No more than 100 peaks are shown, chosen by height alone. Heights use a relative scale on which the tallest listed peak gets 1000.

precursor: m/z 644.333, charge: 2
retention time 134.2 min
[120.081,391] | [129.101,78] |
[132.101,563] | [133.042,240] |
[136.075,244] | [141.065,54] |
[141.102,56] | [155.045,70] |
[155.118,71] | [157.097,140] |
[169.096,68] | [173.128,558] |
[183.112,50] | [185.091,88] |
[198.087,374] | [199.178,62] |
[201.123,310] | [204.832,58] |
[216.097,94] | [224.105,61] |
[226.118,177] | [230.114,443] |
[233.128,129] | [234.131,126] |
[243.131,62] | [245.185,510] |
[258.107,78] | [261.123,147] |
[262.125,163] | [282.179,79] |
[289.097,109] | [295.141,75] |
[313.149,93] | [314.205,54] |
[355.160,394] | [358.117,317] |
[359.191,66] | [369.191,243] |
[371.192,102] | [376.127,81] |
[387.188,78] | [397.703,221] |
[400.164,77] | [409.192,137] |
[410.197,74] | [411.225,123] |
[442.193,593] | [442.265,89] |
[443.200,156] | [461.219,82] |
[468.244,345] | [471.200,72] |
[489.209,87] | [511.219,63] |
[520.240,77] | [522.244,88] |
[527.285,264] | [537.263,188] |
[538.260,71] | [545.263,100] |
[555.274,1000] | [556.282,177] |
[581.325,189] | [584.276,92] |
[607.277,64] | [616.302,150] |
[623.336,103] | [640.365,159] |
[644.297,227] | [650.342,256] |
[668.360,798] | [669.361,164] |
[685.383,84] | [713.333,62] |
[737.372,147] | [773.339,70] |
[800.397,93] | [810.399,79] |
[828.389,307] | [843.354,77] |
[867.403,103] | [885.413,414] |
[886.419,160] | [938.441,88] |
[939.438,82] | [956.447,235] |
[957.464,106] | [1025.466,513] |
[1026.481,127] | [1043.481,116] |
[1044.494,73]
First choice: SPQELLC[Carbamidomethyl]GASLI (99%)
Elemental formula: C55H94N14O19S
Explained intensity: 67%
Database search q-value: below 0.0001
Neutral mass: 1286.651 Da
Residues the ladder does not order: S1-P2
Peak labels: y1 (132.10), imm C(cam) (133.04), a2 (157.10), SL-28 internal (173.13), SL-18 internal (183.11), b2 (185.09), GAS-18 internal (198.09), SL internal (201.12), GAS internal (216.10), PQ internal (226.12), QE-28 internal (230.11), EL internal (243.13), y2 (245.19), QE internal (258.11), C[Carbamidomethyl]GA internal (289.10), b3-18 (295.14), b3 (313.15), y3-18 (314.21), PQE internal (355.16), QEL internal (371.19), C[Carbamidomethyl]GAS internal (376.13), b4 (442.19), y5-18 (442.27), b4 M+1 (443.20), PQEL internal (468.24), b5-18 (537.26), b5 (555.27), b5 M+1 (556.28), PQELL internal (581.33), a6 (640.37), b6-18 (650.34), b6 (668.36), b6 M+1 (669.36), a7 (800.40), b7 (828.39), b8-18 (867.40), b8 (885.41), b8 M+1 (886.42), b9-18 (938.44), b9-18 M+1 (939.44), b9 (956.45), b10-18 (1025.47), b10 (1043.48), b10 M+1 (1044.49)

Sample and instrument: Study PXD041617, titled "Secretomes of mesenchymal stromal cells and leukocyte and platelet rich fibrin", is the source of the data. Origin (species): Homo sapiens. Experimental condition: material: L-PRF conditioned medium; extract: conditioned medium, 3 kDa ultrafiltration. The digestion used trypsin. The instrument was LTQ Orbitrap Elite, and the fragmentation method was HCD.